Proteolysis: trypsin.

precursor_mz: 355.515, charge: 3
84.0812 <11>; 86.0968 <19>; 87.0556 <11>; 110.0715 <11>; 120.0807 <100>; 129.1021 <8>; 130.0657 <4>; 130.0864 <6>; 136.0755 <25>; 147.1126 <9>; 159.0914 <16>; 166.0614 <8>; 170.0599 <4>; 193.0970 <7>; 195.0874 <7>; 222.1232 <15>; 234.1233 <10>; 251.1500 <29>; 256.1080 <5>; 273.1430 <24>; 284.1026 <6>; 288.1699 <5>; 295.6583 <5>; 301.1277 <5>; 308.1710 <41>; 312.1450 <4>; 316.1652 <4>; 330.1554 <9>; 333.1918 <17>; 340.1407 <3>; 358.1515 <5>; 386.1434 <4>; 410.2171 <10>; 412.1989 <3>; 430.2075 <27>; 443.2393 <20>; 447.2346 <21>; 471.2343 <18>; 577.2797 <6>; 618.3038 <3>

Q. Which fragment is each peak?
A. imm K-NH3 at 84.08, imm L/I at 86.10, imm N at 87.06, imm H at 110.07, imm F at 120.08, y(1)-H2O at 129.10, y(1)-NH3 at 130.09, imm Y at 136.08, y(1) at 147.11, imm W at 159.09, internal HG at 195.09, b(2) at 251.15, internal NW at 301.13, b(3) at 308.17, y(2)-NH3 at 316.17, y(2) at 333.19, internal HGY at 358.15, y(3)-NH3 at 430.21, a(4) at 443.24, y(3) at 447.23, b(4) at 471.23, y(4)-NH3 at 577.28, b(5) at 618.30

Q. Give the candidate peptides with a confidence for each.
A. IHGYFNWK
Assignment confidence: 99%

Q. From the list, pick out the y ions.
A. y1, y2 and y3.

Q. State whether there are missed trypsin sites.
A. No missed sites.

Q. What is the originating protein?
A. Methyltransferase (SMACR_05314, A0A8S8ZY20), residues 372 to 379.

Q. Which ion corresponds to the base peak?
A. That's imm F at m/z 120.0807, in other words the immonium ion of phenylalanine.